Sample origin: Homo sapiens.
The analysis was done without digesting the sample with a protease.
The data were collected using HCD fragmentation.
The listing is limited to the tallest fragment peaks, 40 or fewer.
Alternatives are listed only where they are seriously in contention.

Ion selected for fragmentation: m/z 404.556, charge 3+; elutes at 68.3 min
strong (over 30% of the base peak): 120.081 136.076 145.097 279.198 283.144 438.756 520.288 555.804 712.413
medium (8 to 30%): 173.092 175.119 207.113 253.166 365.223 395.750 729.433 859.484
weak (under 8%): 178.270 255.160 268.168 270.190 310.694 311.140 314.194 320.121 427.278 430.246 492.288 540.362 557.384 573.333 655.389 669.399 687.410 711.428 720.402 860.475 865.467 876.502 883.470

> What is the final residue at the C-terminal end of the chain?
The residue is arginine (R).

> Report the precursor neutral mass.
From (m/z − 1.00728) × 3 we get 1210.646 Da.

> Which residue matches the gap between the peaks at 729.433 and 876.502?
The gap amounts to 147.069; the matching residue is phenylalanine (F) at residue mass 147.068.

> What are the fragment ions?
175.12 y1+ +R
557.38 y4+ +LIR
279.20 y4++
729.43 y6+ +GD
365.22 y6++
876.50 y7+ +F
438.76 y7++
520.29 y8++ +Y
555.80 y9++ +A
173.09 b2+ +TA
314.19 y2-NH3+
427.28 y3-NH3+
540.36 y4-NH3+
655.39 y5-NH3+
711.43 y6-H2O+
712.41 y6-NH3+
859.48 y7-NH3+
430.25 y7-NH3++
145.10 a2+
270.19 internal-IR
283.14 internal-YF-CO
311.14 internal-YF
320.12 internal-FGD
120.08 imm. F
136.08 imm. Y

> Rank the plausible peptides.
TAYFGDLIRR [99%]

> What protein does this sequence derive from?
Trimethylguanosine synthase (TGS1, Q96RS0), residues 839 to 848.

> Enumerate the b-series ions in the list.
b2.